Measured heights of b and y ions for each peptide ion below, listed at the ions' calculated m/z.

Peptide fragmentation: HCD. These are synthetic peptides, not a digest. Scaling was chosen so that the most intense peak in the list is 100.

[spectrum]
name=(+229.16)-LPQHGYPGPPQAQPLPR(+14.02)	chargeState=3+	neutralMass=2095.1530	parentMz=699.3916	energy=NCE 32
Mass Intensity Ion
189.135 6 y1
286.187 7 y2
343.254 10 b1
353.216 28 b4²⁺
381.727 100 b5²⁺
460.769 8 y8²⁺
463.258 60 b6²⁺
496.324 22 y4
509.296 75 y9²⁺
511.785 3 b7²⁺
537.806 3 y10²⁺
540.295 23 b8²⁺
568.366 26 b3
586.333 61 y11²⁺
624.383 9 y5
667.864 8 y12²⁺
695.420 11 y6
701.377 7 b11²⁺
705.424 10 b4
736.896 4 b12²⁺
762.446 18 b5
800.925 3 b13²⁺
823.478 4 y7
920.531 31 y8
925.509 43 b6
1017.584 13 y9
1074.605 13 y10
1079.583 6 b8
1171.658 36 y11

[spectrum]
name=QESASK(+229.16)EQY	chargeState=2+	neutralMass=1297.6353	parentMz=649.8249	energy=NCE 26
Mass Intensity Ion
182.081 11 y1
258.108 43 b2
310.140 22 y2
416.178 13 b4
495.259 15 b7²⁺
559.288 26 b8²⁺
796.440 32 y4
860.468 20 b6
883.472 70 y5
954.509 26 y6
989.510 27 b7
1041.541 100 y7

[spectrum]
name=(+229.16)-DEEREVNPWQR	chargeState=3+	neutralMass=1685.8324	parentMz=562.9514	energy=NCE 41
Mass Intensity Ion
175.119 64 y1
293.658 10 y4²⁺
303.178 13 y2
345.197 31 b1
380.195 17 b4²⁺
444.717 18 b5²⁺
474.240 31 b2
489.257 13 y3
494.251 18 b6²⁺
542.786 14 y8²⁺
551.272 100 b7²⁺
586.310 62 y4
599.799 22 b8²⁺
603.282 22 b3
607.307 22 y9²⁺
671.829 22 y10²⁺
692.838 9 b9²⁺
700.353 30 y5
756.868 12 b10²⁺
759.383 1 b4
799.421 18 y6
888.426 1 b5
928.464 17 y7
987.494 2 b6
1101.537 5 b7

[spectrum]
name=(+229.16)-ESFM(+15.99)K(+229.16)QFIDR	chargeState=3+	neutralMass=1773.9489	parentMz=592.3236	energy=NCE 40
Mass Intensity Ion
175.119 100 y1
290.146 5 y2
359.213 21 b1
403.230 4 y3
446.245 19 b2
518.311 9 y6²⁺
549.307 5 b5²⁺
550.298 7 y4
593.313 15 b3
613.336 4 b6²⁺
678.357 5 y5
686.870 2 b7²⁺
800.926 2 b9²⁺
1035.615 1 y6